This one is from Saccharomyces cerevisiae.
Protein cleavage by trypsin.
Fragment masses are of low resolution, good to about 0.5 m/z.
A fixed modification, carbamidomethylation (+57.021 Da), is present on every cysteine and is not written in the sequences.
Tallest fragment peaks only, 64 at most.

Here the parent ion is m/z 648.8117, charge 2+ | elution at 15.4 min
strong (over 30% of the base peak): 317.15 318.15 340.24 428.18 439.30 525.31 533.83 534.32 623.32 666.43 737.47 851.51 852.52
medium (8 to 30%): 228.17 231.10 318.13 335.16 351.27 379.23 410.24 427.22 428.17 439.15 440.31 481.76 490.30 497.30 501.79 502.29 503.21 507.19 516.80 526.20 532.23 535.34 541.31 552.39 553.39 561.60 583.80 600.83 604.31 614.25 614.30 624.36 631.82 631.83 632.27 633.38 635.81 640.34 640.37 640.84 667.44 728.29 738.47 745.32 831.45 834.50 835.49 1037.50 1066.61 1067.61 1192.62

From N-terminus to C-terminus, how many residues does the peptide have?
12 residues in total.

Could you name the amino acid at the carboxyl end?
L/I, leucine or isoleucine.

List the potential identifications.
1. DDSQNANLVHAI: 0.99

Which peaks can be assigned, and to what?
851.51 = y8 | 666.43 = y6 | 737.47 = y7 | 340.24 = y3 | 533.83 = y10++ | 852.52 = y8 13C | 428.18 = b4-H2O | 439.30 = y4 | 667.44 = y6 13C | 552.39 = y5 | 614.25 = b6-NH3 | 1066.61 = y10 | 490.30 = y9++ | 728.29 = b7-NH3 | 532.23 = a5 | 318.13 = b3 | 1067.61 = y10 13C | 834.50 = y8-NH3 | 745.32 = b7 | 231.10 = b2 | 738.47 = y7 13C

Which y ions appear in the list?
y3, y4, y5, y6, y7, y8, y9 and y10.

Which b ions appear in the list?
b2, b3 and b7.

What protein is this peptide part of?
Nucleus-vacuole junction protein 2 (NVJ2, Q06833), residues 146 to 157.

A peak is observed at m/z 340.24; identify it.
The signal at m/z 340.24 is annotated y3: the last 3 residues (HAI), charge 1+.